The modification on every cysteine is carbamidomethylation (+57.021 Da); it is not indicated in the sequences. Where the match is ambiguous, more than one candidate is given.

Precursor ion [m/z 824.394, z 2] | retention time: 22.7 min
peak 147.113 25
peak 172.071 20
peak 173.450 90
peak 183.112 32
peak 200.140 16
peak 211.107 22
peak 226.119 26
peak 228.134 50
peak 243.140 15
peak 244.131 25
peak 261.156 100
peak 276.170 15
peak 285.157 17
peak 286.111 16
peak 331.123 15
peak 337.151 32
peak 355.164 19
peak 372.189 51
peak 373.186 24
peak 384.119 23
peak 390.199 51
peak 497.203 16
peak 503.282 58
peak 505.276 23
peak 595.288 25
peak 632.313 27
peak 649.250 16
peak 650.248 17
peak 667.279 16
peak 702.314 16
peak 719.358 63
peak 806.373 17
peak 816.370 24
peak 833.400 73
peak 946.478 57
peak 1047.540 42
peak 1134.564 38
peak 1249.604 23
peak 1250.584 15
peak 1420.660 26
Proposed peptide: INGNDSTLNSEIENK
Est. probability: 99%
Intensity explained: 65% | From protein: Uncharacterized protein (HMPREF0397_1798, D5RF13) | Protein positions: 194-208 | Organism: Fusobacterium nucleatum | Measured neutral mass: 1646.773 Da | Residues whose order the peaks leave open: I1-N2, S10-E11
Peak labels:
* 147.11 = y1+
* 172.07 = internal NG
* 200.14 = a2+
* 211.11 = b2-NH3+
* 228.13 = b2+
* 244.13 = y2-NH3+
* 261.16 = y2+
* 285.16 = b3+
* 331.12 = internal NSE
* 372.19 = y3-H2O+
* 390.20 = y3+
* 497.20 = b5-NH3+
* 503.28 = y4+
* 702.31 = b7+
* 719.36 = y6+
* 816.37 = y7-NH3+
* 833.40 = y7+
* 946.48 = y8+
* 1047.54 = y9+
* 1134.56 = y10+
* 1249.60 = y11+
* 1420.66 = y13+

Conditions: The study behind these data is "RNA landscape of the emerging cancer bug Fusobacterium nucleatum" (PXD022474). Derived from Fusobacterium nucleatum subsp. nucleatum ATCC 23726. Sample conditions: strain: ATCC 23726. For digestion, trypsin was used. The measurements used Orbitrap Fusion as the mass spectrometer and HCD for fragmentation.